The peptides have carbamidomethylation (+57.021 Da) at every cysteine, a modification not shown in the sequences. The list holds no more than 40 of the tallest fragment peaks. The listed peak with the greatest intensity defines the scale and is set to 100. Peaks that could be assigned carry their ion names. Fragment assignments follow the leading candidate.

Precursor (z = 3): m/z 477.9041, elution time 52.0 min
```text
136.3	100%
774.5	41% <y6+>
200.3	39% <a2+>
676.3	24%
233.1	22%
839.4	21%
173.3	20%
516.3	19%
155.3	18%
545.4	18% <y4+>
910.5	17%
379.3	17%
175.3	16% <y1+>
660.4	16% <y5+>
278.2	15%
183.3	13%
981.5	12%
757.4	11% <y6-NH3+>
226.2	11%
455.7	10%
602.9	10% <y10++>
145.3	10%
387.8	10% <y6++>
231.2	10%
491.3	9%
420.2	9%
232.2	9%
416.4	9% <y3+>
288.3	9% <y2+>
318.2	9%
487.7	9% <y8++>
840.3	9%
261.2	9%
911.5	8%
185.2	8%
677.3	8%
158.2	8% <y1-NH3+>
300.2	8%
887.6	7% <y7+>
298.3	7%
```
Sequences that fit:
1. NLDDSINDEKLR, 0.99
Molecular formula: C58H98N18O24
Error: -6.7 ppm
Bond coverage: 9 of 11
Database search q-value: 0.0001
Organism: Prymnesium parvum
Observed mass: 1430.690 Da
Order not shown by the fragments: N1-L2

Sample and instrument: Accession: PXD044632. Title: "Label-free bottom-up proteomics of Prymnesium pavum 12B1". This sample is of Prymnesium parvum origin. Sample details: strain: 12B1; material: lyophilized cell pellet; extract: tryptic peptides (urea/SDS lysate). Proteolysis: trypsin. The instrument in this experiment was Orbitrap Fusion; ions were fragmented by HCD. Low-resolution MS/MS; allow 0.5 m/z on fragment masses.